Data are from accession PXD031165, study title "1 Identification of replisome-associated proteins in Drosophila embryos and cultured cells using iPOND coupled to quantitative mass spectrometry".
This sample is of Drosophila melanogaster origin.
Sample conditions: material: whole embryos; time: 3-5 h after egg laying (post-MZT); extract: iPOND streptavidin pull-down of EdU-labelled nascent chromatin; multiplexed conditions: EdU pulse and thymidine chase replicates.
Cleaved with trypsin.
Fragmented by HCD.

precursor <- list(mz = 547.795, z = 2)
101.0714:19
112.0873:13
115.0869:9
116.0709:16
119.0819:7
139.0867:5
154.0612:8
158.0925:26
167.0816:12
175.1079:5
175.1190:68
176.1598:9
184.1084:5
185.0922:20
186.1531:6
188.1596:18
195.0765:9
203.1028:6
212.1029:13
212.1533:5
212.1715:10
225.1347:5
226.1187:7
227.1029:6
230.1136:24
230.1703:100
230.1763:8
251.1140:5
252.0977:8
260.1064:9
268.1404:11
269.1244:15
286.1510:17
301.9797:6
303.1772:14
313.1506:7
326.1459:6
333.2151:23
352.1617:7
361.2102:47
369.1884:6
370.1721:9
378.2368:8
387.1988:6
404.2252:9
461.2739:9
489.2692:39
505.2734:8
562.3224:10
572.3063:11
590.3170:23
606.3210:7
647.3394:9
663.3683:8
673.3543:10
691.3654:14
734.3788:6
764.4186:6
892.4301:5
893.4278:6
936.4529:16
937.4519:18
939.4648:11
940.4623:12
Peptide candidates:
1. [+229.1629]-MQTTTQR | 99%
Modifications: a TMT 6/10/11-plex tag on the N-terminus | Explained intensity: 55% | Cleavages seen: 6 of 6 | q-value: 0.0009 | Source protein: Proteasome subunit alpha type-1 (Prosalpha6, P12881) | Protein positions: 116-122 | Species: Drosophila melanogaster | Observed mass: 1093.575 Da | Residues whose order the peaks leave open: none
Fragment ions: y1 +R (175.1190); y2 +Q (303.1772); y3 +T (404.2252); y4 +T (505.2734); y5 +T (606.3210); y6 +Q (734.3788); b1 +[+229.1629]-M (361.2102); b2 +Q (489.2692); b3 +T (590.3170); b4 +T (691.3654); y1-NH3 (158.0925); y2-NH3 (286.1510); y3-NH3 (387.1988); b3-H2O (572.3063); b4-H2O (673.3543); a1 (333.2151); a2 (461.2739); a3 (562.3224); a4 (663.3683); Q immonium (101.0714); R-NH3 immonium (112.0873); intact tag (230.1703)